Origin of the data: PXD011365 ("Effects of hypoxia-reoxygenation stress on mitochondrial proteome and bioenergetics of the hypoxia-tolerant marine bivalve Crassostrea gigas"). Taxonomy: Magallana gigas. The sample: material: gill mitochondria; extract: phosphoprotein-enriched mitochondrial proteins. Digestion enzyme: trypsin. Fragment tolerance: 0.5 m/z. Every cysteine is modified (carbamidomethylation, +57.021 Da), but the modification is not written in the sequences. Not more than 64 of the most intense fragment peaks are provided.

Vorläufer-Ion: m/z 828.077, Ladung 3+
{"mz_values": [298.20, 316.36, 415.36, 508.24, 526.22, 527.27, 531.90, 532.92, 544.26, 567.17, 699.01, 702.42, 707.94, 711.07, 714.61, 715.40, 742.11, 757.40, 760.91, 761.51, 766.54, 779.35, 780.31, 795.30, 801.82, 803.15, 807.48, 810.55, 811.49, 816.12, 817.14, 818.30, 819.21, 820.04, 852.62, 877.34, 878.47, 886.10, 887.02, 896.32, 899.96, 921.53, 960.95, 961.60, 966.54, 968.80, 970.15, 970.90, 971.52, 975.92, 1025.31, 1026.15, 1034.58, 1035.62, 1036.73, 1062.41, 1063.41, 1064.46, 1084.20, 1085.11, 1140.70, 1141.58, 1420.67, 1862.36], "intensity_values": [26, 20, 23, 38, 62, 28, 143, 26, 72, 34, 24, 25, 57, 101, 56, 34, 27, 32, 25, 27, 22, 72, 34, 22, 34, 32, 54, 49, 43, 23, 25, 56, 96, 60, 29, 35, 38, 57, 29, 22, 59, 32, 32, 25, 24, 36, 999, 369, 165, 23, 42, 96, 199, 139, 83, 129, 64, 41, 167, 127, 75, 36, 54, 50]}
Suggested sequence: TTIVEPAPKPEGEAPSVSDDIDSK, 0.99
PTMs: none; Chemical formula: C106H172N26O42; Backbone bonds with an ion: 9 of 23; Protein: Mitochondria-eating protein C-terminal domain-containing protein (CGI_10002917, K1QK25); Protein positions: 296-319; Taxon: Magallana gigas; Order not fixed by the main ion series: P8-A14, P15-S16, S18-K24
Identified fragments: 298.20 is b3-H2O | 316.36 is b3 | 415.36 is b4 | 526.22 is b5-H2O | 527.27 is b5-H2O 13C | 531.90 is y10++ | 544.26 is b5 | 711.07 is b14++ | 779.35 is y7 | 780.31 is y7 13C | 803.15 is b16++ | 852.62 is b17++ | 878.47 is y8 | 886.10 is y17++ | 921.53 is y18++ | 960.95 is y19-H2O++ | 970.15 is y19++ | 1034.58 is b10 or y20++ | 1062.41 is y10 | 1063.41 is y10 13C | 1084.20 is y21++ | 1140.70 is y22++ | 1420.67 is b14